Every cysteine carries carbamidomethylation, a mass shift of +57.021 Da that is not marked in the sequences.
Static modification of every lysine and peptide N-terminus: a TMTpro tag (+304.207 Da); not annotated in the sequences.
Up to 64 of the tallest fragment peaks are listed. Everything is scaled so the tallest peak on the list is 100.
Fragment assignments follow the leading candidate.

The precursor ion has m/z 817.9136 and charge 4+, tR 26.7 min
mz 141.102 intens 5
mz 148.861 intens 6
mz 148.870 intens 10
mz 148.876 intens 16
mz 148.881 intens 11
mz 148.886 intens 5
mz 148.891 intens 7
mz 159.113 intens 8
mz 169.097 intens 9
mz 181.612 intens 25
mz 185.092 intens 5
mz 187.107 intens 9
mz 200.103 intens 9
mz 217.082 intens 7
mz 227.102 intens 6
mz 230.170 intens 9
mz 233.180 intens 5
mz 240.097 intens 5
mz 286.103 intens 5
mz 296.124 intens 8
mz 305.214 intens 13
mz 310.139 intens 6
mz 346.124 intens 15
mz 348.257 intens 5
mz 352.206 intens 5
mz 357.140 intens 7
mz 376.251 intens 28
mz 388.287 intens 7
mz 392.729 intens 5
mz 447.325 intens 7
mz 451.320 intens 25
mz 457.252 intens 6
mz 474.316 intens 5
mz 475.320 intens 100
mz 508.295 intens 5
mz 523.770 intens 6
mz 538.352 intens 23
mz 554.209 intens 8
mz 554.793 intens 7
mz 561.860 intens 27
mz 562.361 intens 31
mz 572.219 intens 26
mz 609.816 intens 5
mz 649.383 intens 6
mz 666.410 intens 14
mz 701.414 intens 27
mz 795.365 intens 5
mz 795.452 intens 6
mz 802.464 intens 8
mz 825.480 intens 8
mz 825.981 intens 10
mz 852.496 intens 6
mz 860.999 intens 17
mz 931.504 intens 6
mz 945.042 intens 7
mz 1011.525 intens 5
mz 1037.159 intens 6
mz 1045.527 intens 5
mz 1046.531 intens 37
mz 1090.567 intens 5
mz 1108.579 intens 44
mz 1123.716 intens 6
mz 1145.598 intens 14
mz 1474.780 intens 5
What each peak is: 451.320 is y1+; 538.352 is y2+; 666.410 is y3+; 795.452 is y4+; 1011.525 is y6+; 1108.579 is y7+; 554.793 is y7++; 376.251 is b1+; 475.320 is b2+; 701.414 is b4+; 802.464 is b5+; 931.504 is b6+; 1046.531 is b7+; 1145.598 is b8+; 649.383 is y3-NH3+; 1090.567 is y7-H2O+; 609.816 is y8-H2O++; 348.257 is a1+; 447.325 is a2+; 159.113 is SV-CO internal; 169.097 is SV-H2O internal; 185.092 is PS internal; 187.107 is SV internal; 200.103 is QA internal; 217.082 is DT internal; 227.102 is PE internal; 346.124 is TED internal; 572.219 is PETED internal; 305.214 is tag ion
Peptide candidates:
- AVPETEDVQASVSDTAQQPSEEQSK [99%]
Chemical formula: C124[13C]14H224N32[15N]4O54 | Calculated mass: 3267.6240 Da | Explained intensity: 61% | From protein: AN1-type zinc finger protein 6 (ZFAND6, Q6FIF0) | Protein positions: 113-137

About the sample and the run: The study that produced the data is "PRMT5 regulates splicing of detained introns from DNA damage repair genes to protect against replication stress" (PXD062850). The biological source of the sample is Homo sapiens. Proteolysis was carried out with trypsin. Recorded with HCD fragmentation (instrument: Orbitrap Eclipse).